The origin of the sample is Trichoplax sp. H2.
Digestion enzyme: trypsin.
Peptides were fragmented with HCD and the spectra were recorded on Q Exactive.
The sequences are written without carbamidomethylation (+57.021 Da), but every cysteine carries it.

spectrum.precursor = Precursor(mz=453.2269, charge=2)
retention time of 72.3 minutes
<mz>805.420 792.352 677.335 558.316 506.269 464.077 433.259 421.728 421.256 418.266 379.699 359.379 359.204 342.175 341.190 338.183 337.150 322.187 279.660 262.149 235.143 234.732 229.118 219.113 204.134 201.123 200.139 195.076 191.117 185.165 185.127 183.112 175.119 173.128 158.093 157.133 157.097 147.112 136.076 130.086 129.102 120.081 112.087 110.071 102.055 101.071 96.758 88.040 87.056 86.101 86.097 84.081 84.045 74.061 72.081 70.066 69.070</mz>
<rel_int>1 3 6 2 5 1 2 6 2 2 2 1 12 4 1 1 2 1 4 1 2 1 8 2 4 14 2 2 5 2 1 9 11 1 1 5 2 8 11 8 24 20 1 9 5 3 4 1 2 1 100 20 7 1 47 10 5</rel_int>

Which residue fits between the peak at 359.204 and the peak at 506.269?
A residue mass of 147.068, that of phenylalanine (F), matches the observed gap of 147.065.

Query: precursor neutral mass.
The neutral mass is 904.439 Da, from (m/z − 1.00728) × 2.

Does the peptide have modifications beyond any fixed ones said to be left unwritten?
The answer is no.

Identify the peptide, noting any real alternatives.
#1 IDGNFPSR | secure, 99%

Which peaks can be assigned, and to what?
175.12 (y1), 262.15 (y2), 359.20 (y3), 506.27 (y4), 677.34 (y6), 792.35 (y7), 229.12 (b2), 158.09 (y1-NH3), 341.19 (y3-H2O), 342.18 (y3-NH3), 201.12 (a2), 70.07 (imm(P)), 86.10 (imm(L/I)), 87.06 (imm(N)), 88.04 (imm(D)), 112.09 (imm(R-NH3)), 120.08 (imm(F))

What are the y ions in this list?
y1, y2, y3, y4, y6 and y7.

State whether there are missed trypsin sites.
No missed cleavages.

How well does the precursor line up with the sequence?
Theoretical m/z 453.2274; mass error -1.1 ppm.